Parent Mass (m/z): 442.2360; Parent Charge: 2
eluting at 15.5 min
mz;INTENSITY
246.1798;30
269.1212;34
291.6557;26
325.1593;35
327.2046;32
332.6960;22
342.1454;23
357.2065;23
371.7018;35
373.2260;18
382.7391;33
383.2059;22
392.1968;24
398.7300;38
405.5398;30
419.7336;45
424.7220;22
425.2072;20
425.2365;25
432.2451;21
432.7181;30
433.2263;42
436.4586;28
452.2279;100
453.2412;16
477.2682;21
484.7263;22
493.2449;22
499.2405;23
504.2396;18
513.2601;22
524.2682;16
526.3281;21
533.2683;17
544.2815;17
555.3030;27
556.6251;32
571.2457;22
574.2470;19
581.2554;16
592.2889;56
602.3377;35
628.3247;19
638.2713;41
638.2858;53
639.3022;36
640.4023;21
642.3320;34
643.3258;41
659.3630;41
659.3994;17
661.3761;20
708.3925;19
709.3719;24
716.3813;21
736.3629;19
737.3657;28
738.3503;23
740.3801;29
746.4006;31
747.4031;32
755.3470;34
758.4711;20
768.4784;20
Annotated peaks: 246.1798 y2, 432.2451 y4, 659.3630 y6, 746.4006 y7, 452.2279 b4, 638.2858 b6, 737.3657 b7, 357.2065 y3-18, 325.1593 a3, 433.2263 precursor-18^2
Candidate sequences:
1) HSQVGEVK: 95%
Matched intensity: 22%
Bonds covered: 5 of 7
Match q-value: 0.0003
Residues the ladder does not order: Q3-V4, G5-E6

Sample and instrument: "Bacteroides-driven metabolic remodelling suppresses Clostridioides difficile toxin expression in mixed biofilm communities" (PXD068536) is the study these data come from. The sample was prepared from Phocaeicola dorei CL02T00C15. Sample conditions: strain: CL02T00C15; medium: SAB+ broth. Protease for the digest: trypsin. Run on timsTOF Pro.